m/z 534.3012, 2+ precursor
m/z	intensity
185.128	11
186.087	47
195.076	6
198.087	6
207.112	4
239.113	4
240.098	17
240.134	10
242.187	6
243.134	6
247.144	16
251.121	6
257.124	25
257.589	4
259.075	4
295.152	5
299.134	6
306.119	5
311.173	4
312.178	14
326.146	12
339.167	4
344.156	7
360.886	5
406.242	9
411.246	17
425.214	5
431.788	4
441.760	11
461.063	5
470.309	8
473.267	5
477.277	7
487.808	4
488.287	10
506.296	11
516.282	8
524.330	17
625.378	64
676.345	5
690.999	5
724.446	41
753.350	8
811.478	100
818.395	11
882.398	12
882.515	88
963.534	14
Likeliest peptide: NAASVTLVHR
Confidence: 99%
Calculated mass: 1066.5883 Da
Precursor error: -0.5 ppm
Share of listed intensity explained: 70%
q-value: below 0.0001
From protein: Ferredoxin--NADP reductase (CT1512, Q8KCB2)
Protein positions: 185-194
Stretches of unproven order: H9-R10
Interpreted peaks:
312.178  y2+
411.246  y3+
524.330  y4+
625.378  y5+
724.446  y6+
811.478  y7+
406.242  y7++
882.515  y8+
441.760  y8++
477.277  y9++
186.087  b2+
257.124  b3+
344.156  b4+
295.152  y2-NH3+
239.113  b3-H2O+
240.098  b3-NH3+
326.146  b4-H2O+
425.214  b5-H2O+

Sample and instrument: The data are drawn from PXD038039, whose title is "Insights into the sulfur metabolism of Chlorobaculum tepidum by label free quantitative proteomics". The sample analysed here came from Chlorobaculum tepidum TLS. Recorded for this sample: material: whole cell lysate; time: 40 hours post incubation. Cleavage enzyme: trypsin. Fragmented by HCD.